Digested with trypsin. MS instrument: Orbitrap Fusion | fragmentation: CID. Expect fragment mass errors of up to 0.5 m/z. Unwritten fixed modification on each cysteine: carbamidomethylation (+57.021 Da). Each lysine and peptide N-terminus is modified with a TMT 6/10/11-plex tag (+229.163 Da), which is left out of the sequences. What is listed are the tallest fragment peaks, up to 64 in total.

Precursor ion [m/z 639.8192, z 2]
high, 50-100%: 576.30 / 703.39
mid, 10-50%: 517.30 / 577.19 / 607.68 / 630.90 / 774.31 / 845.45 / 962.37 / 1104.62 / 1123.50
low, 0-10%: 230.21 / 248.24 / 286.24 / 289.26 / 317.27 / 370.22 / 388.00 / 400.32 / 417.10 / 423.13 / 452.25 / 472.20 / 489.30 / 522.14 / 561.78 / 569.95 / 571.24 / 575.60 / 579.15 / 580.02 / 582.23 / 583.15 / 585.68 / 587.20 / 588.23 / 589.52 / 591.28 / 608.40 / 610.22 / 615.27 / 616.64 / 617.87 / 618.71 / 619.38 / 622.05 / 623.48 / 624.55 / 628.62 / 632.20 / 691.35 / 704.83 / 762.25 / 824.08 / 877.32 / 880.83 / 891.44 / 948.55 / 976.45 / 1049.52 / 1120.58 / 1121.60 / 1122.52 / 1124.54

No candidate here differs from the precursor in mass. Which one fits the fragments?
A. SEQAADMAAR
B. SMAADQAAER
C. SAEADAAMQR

Result: C, SAEADAAMQR.

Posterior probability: 99%
Ions assigned: 576.30 = y5, 703.39 = b5, 630.90 = parent-H2O 2+, 845.45 = b7, 517.30 = b3, 774.31 = b6, 577.19 = y5 iso1, 1104.62 = b9, 962.37 = y9, 976.45 = b8, 762.25 = y7, 317.27 = b1, 891.44 = y8, 691.35 = y6, 289.26 = a1, 489.30 = a3, 286.24 = y2-NH3, 370.22 = b2-H2O